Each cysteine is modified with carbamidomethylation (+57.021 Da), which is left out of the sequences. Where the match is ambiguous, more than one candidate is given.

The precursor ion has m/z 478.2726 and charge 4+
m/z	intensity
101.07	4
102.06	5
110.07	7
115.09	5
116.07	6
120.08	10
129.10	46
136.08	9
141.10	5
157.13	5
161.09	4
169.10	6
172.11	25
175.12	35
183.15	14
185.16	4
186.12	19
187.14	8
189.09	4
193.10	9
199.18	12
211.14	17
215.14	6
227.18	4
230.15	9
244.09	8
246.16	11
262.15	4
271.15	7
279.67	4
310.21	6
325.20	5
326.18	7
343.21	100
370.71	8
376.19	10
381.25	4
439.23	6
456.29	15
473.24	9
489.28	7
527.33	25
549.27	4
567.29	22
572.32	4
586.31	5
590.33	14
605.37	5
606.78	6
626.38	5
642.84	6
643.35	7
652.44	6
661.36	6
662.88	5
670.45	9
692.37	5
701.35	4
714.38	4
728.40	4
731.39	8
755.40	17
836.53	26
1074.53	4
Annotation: 175.12 is y1 +R; 246.16 is y2 +A; 343.21 is y3 +P; 172.11 is y3^2+; 456.29 is y4 +L; 527.33 is y5 +A; 836.53 is y8 +PLV; 605.37 is y12^2+; 662.88 is y13^2+ +D; 230.15 is b2 +TK; 473.24 is b4 +DQ; 586.31 is b5 +L; 701.35 is b6 +D; 1074.53 is b10; 642.84 is b12^2+ +PL; 692.37 is b13^2+ +V; 325.20 is y3-18; 326.18 is y3-17; 141.10 is internal-PA-28; 161.09 is internal-ST-28; 169.10 is internal-PA; 183.15 is internal-PL-28; 186.12 is internal-GK; 189.09 is internal-ST; 211.14 is internal-PL; 244.09 is internal-DQ; 310.21 is internal-PLV; 381.25 is internal-PLVA; 101.07 is immonium Q
Candidate: TKDQLDSTGKPLVALPAR
Match probability: 99%
Modified residues: none; Theoretical neutral mass: 1909.0633 Da; Precursor error: -1.0 ppm; Cleavages seen: 11 of 17; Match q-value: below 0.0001; Protein's organism: Mus musculus

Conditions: The sample analysed here came from Mus musculus. The sample: strain: E14 embryonic stem cells; material: nuclear extract; genotype: endogenous N-terminal FLAG-HA-tagged Kat6b; treatment: FLAG affinity purification, bait KAT6B; extract: anti-FLAG pull-down eluate, in-gel trypsin digest. Digested with trypsin. Tandem mass spectra were obtained on Orbitrap Fusion Lumos by means of HCD fragmentation.